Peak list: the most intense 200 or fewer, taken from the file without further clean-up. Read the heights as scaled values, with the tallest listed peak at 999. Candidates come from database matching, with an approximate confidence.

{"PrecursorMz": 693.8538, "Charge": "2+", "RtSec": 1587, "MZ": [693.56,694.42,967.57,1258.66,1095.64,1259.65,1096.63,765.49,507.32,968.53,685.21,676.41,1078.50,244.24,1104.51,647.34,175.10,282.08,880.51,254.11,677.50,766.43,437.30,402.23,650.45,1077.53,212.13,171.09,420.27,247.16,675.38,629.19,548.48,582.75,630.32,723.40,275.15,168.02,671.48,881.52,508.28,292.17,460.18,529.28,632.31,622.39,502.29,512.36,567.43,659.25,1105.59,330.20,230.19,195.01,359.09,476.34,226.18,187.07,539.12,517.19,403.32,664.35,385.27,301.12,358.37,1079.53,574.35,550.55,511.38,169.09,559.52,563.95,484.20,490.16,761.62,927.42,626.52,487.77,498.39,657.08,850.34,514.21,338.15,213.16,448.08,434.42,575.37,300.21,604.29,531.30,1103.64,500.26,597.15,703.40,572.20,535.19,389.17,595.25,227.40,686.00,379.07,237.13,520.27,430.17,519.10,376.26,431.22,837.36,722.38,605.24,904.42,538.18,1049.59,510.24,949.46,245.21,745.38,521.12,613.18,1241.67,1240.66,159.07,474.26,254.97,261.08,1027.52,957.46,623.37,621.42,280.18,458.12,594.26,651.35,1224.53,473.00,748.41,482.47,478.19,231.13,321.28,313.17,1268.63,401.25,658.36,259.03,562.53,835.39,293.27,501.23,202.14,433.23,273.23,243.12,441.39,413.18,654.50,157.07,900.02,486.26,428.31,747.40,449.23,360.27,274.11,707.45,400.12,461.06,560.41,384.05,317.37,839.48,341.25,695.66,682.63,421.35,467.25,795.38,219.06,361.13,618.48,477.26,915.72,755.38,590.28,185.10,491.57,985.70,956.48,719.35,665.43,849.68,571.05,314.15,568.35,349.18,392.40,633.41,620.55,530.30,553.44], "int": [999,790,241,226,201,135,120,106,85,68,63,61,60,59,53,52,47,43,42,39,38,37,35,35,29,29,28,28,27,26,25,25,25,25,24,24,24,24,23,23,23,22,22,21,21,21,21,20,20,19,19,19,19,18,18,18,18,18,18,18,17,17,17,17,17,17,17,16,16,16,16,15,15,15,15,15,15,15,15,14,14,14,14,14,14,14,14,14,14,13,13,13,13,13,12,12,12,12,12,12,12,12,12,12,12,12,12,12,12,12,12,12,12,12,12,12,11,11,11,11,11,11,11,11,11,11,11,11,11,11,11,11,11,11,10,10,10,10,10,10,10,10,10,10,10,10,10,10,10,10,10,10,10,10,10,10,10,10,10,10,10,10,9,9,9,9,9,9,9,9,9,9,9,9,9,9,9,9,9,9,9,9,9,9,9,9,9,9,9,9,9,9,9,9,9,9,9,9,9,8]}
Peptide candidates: {"KYQSDTNLVYR": "99%"}
Mass error: -0.6 ppm
Intensity explained: 29%
Bond coverage: 10 of 10
Order not shown by the fragments: none
Ion assignments: [(175.10, "y1"), (275.15, "b2-NH3"), (292.17, "b2"), (338.15, "y2"), (402.23, "b3-H2O"), (420.27, "b3"), (421.35, "b3 M+1"), (437.30, "y3"), (507.32, "b4"), (508.28, "b4 M+1"), (548.48, "y9^2"), (604.29, "b5-H2O"), (622.39, "b5"), (623.37, "b5 M+1"), (685.21, "prec-H2O^2"), (723.40, "b6"), (765.49, "y6"), (766.43, "y6 M+1"), (837.36, "b7"), (880.51, "y7"), (881.52, "y7 M+1"), (967.57, "y8"), (968.53, "y8 M+1"), (1049.59, "b9"), (1095.64, "y9"), (1096.63, "y9 M+1"), (1240.66, "y10-H2O"), (1241.67, "y10-NH3"), (1258.66, "y10"), (1259.65, "y10 M+1")]

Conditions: Sample conditions: organism: enrichment culture (Acetobacterium wieringae and Comamonas sp.); material: cells; medium: H2/bicarbonate minimal medium; treatment: isoprene; time: 10 days. Digestion protease: trypsin. Fragment spectra were generated by HCD and measured on Orbitrap Fusion Lumos. The fragment scans are low resolution (about ±0.5 m/z).